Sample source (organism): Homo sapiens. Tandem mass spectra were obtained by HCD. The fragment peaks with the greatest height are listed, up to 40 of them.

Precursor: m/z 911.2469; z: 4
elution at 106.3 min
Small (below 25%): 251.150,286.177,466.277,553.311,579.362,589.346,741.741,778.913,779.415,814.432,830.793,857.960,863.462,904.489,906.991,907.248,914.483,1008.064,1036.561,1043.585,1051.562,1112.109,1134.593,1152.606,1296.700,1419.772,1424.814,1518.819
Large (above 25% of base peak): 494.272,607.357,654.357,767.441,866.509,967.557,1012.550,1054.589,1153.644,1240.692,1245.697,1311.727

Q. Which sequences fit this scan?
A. TLAAHLPAEFTPAVHASLDKFLASVSTVLTSKYR (very high)

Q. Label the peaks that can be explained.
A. internal-HL at 251.15 | b3+ at 286.18 | y3+ at 466.28 | b5+ at 494.27 | y4+ at 553.31 | a6+ at 579.36 | b6-H2O+ at 589.35 | b6+ at 607.36 | y5+ at 654.36 | y20+++ at 741.74 | y6+ at 767.44 | b15++ at 778.91 | b15++ 13C at 779.42 | b16++ at 814.43 | y23+++ at 830.79 | b25+++ at 863.46 | y7+ at 866.51 | b9+ at 904.49 | precursor-NH3++++ at 906.99 | precursor-NH3++++ 13C at 907.25 | b18++ at 914.48 | y8+ at 967.56 | y18++ at 1008.06 | y28+++ at 1012.55 | y19++ at 1043.59 | b10+ at 1051.56 | y9+ at 1054.59 | y20++ at 1112.11 | b11-H2O+ at 1134.59 | b11+ at 1152.61 | y11+ at 1240.69 | y23++ at 1245.70 | y12+ at 1311.73 | b14+ at 1419.77 | y13+ at 1424.81

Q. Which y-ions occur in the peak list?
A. y3, y4, y5, y6, y7, y8, y9, y11, y12, y13, y18, y19, y20, y23 and y28.